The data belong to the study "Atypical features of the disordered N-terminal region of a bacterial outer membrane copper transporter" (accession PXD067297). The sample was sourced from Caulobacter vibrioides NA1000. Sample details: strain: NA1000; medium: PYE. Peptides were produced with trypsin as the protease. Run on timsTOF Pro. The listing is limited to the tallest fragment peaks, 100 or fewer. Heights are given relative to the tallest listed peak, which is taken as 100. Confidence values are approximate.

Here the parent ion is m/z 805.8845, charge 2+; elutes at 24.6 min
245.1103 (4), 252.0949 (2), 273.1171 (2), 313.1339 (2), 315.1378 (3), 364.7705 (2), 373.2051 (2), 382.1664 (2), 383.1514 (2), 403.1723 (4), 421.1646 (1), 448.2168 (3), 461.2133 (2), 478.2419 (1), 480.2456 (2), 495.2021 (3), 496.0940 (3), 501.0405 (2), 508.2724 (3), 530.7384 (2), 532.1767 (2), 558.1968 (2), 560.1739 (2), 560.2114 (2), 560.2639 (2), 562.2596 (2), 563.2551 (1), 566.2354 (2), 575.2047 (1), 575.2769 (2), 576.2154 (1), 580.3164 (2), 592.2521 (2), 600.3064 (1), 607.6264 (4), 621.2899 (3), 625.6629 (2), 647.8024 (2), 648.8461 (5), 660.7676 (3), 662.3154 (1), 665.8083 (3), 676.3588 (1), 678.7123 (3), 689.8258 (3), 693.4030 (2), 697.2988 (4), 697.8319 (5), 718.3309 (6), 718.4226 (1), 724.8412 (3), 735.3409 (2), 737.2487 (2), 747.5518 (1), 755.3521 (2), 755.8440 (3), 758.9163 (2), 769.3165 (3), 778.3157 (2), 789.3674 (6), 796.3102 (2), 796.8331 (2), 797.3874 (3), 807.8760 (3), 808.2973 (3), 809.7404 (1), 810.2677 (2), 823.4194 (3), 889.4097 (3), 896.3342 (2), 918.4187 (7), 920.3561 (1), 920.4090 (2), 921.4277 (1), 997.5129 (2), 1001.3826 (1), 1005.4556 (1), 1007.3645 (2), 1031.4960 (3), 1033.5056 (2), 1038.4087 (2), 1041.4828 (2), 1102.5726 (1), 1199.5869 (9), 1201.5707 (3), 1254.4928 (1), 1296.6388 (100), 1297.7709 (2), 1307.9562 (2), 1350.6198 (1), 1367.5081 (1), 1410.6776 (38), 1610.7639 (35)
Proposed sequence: EANPPALQ(deam)APTETDR
Probability correct: 99%
Modifications: deamidation on Q8 | Error: -2.4 ppm | Share of listed intensity explained: 56% | Backbone bonds with an ion: 8 of 14 | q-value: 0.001 | Organism: Caulobacter vibrioides
Interpreted peaks:
mz,ion
273.12,y2-NH3
508.27,int(PPALQ(deam))
562.26,b6-H2O
563.26,b6-NH3
600.31,y11 2+
621.29,y5
718.33,y6
789.37,y7
797.39,prec-NH3 2+
918.42,y8
1031.50,y9
1199.59,y11
1296.64,y12
1410.68,y13
1610.76,prec